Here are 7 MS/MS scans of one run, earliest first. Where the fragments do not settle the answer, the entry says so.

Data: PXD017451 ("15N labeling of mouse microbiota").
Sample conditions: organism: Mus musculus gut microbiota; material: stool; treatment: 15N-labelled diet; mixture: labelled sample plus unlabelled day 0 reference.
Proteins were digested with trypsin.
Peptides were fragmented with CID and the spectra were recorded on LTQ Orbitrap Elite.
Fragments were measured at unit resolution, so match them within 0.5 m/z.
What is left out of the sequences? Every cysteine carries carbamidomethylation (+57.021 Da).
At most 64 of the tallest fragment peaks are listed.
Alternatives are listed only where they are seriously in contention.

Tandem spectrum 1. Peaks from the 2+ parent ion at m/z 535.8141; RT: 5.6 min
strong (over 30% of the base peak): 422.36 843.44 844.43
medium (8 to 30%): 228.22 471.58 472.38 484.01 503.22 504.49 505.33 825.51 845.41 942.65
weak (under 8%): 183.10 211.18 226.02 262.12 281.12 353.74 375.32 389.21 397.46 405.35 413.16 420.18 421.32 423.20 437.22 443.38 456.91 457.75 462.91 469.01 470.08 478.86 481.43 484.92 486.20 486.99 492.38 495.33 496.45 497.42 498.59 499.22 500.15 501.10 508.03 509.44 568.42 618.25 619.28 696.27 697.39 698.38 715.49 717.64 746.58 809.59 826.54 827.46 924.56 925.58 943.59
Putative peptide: KVPKDQIDK [99%]
Modified residues: none
Precursor mass error: +0.5 ppm
Neutral mass: 1069.614 Da
Assignments: {"211.18": "b2-NH3", "228.22": "b2", "262.12": "y2", "375.32": "y3", "422.36": "y7++", "471.58": "y8++", "486.20": "y4-NH3", "503.22": "y4", "568.42": "b5", "618.25": "y5", "619.28": "y5 isotope", "696.27": "b6", "809.59": "b7", "825.51": "y7-H2O", "843.44": "y7", "844.43": "y7 isotope", "942.65": "y8", "943.59": "y8 isotope"}

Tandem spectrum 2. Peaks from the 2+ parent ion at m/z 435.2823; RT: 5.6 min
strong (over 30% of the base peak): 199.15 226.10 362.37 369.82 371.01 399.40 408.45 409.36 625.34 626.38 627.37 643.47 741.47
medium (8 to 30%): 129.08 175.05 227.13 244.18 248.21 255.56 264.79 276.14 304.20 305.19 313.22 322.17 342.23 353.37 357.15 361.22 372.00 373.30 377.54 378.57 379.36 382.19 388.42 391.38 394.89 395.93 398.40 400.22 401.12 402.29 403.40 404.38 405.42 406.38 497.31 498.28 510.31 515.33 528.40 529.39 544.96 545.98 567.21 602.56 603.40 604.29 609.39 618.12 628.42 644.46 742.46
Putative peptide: LLDRKPK [85%]
Modified residues: none
Precursor mass error: +0.7 ppm
Neutral mass: 868.550 Da
Assignments: {"129.08": "y1-H2O", "199.15": "a2", "226.10": "y2-H2O", "244.18": "y2", "264.79": "y4++", "322.17": "y5++", "342.23": "b3", "362.37": "b6++", "498.28": "b4", "528.40": "y4", "529.39": "y4 isotope", "609.39": "b5-NH3", "626.38": "b5", "627.37": "b5 isotope", "643.47": "y5", "644.46": "y5 isotope"}

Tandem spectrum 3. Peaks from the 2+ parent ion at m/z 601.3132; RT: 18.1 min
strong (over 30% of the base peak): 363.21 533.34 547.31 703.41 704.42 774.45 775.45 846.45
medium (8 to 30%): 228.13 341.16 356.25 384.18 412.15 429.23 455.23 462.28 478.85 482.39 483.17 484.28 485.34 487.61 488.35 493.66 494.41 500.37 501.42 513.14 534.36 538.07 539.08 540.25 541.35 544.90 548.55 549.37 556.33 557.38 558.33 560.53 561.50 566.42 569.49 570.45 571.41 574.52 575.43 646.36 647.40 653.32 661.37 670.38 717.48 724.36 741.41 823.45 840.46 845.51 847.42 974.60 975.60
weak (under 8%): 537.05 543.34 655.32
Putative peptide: NLQEAVNATNK [90%]
Modified residues: none
Precursor mass error: +1.6 ppm
Neutral mass: 1200.612 Da
Assignments: {"228.13": "b2", "356.25": "b3", "485.34": "b4", "547.31": "y5", "556.33": "b5", "646.36": "y6", "647.40": "y6 isotope", "655.32": "b6", "717.48": "y7", "823.45": "b8-NH3", "840.46": "b8", "846.45": "y8", "847.42": "y8 isotope", "974.60": "y9", "975.60": "y9 isotope"}

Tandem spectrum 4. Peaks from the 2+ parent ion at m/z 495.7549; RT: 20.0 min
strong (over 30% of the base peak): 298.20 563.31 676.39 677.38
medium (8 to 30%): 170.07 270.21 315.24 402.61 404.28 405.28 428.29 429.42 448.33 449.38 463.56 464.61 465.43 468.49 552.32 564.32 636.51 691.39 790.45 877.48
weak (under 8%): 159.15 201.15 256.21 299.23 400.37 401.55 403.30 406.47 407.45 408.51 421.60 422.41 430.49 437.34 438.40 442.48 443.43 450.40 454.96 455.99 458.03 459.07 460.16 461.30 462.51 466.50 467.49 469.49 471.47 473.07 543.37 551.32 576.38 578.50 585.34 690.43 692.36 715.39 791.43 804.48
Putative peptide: WKIDGSER [85%]
Modified residues: none
Precursor mass error: +2.2 ppm
Neutral mass: 989.495 Da
Assignments: {"298.20": "b2-NH3", "315.24": "b2", "400.37": "a3", "428.29": "b3", "448.33": "y4", "449.38": "y4 isotope", "543.37": "b4", "563.31": "y5", "564.32": "y5 isotope", "676.39": "y6", "677.38": "y6 isotope", "804.48": "y7"}

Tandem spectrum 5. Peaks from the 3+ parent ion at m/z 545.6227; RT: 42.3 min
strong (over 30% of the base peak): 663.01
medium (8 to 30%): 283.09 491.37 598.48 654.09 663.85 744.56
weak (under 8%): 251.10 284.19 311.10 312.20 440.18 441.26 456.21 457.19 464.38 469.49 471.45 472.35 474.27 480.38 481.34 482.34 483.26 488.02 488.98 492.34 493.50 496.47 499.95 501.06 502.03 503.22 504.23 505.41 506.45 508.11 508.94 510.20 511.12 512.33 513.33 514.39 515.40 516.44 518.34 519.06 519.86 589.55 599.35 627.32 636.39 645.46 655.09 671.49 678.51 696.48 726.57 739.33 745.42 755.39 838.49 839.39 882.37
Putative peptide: FYEITPEKNPQLR [90%]
Modified residues: none
Precursor mass error: -0.1 ppm
Neutral mass: 1633.846 Da
Assignments: {"283.09": "a2", "311.10": "b2", "440.18": "b3", "441.26": "b3 isotope", "482.34": "y8-H2O++", "491.37": "y8++", "513.33": "y4", "598.48": "y10++", "627.32": "y5", "654.09": "y11-H2O++ or b5", "663.01": "y11++", "744.56": "y12++"}

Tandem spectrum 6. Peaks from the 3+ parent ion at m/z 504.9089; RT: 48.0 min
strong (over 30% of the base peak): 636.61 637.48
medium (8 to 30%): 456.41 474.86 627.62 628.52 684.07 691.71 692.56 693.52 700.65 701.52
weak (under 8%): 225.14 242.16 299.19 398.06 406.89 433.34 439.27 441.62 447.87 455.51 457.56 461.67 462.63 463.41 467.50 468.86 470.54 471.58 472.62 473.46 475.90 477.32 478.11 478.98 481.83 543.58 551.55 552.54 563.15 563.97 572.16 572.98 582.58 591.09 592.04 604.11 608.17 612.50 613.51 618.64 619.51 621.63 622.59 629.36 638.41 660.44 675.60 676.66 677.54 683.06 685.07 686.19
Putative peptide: unknown
Neutral mass: 1511.705 Da

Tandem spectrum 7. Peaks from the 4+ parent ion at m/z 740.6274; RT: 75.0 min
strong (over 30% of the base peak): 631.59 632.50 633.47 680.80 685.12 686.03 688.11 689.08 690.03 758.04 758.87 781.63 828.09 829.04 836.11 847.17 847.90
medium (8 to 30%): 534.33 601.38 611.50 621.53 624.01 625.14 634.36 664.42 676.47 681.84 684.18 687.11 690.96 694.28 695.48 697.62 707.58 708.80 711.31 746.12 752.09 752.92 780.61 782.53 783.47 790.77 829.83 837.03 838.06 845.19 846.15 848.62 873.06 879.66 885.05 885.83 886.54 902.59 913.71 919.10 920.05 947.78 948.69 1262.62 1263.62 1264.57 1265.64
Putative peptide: unidentified
Neutral mass: 2958.480 Da